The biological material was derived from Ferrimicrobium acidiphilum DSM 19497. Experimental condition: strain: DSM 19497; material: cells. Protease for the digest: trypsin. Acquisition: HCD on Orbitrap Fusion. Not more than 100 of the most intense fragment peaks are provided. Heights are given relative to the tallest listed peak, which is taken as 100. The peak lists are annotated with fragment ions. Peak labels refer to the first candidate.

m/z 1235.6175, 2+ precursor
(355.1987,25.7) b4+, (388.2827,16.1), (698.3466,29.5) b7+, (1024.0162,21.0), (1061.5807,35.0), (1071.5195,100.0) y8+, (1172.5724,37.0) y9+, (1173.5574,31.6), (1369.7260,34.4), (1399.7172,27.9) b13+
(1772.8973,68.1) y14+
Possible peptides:
  (+27.99)-LGGVTQNPYLNLTPETWYFTK, 40%
  something else, 60%